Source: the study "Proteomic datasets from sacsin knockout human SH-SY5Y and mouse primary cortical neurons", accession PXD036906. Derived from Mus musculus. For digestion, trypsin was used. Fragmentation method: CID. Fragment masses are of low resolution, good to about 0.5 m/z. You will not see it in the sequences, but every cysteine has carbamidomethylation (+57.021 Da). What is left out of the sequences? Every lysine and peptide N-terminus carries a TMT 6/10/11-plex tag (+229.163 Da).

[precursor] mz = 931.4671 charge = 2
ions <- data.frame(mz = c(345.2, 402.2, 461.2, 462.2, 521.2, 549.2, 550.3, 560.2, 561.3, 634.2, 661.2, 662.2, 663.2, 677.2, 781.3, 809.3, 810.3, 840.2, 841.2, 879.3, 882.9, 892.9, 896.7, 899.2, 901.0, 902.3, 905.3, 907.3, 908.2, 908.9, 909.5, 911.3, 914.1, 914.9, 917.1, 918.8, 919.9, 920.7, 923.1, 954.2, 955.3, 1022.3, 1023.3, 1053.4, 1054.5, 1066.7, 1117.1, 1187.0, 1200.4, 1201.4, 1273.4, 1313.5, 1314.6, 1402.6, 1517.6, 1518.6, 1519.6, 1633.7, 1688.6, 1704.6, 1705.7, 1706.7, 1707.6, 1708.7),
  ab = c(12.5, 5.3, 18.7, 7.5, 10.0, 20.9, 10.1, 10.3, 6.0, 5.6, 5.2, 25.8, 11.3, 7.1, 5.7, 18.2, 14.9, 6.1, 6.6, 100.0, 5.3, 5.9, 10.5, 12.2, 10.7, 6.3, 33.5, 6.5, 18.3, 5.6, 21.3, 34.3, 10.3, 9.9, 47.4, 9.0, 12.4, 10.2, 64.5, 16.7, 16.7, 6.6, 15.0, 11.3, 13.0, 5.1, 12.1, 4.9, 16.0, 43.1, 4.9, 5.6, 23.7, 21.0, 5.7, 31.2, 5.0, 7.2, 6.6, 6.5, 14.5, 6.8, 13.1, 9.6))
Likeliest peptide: DGFIFVNYSEGQTR, 0.99
Modifications: only the fixed ones; Molecular formula: C81[13C]4H125N20[15N]O26; Calculated monoisotopic mass: 1860.9209 Da; Matched intensity: 25%; Backbone bonds with an ion: 9 of 13; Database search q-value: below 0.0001; Protein's organism: Mus musculus; Order not shown by the fragments: S9-E10, G11-R14
Assignments: 345.2 (b1), 402.2 (b2), 461.2 (y4), 462.2 (y4 isotope), 521.2 (a3), 549.2 (b3), 550.3 (b3 isotope), 634.2 (a4), 662.2 (b4), 663.2 (b4 isotope), 677.2 (y6), 781.3 (a5), 809.3 (b5), 840.2 (y7), 908.2 (b6), 954.2 (y8), 1022.3 (b7), 1053.4 (y9), 1200.4 (y10), 1313.5 (y11), 1517.6 (y13)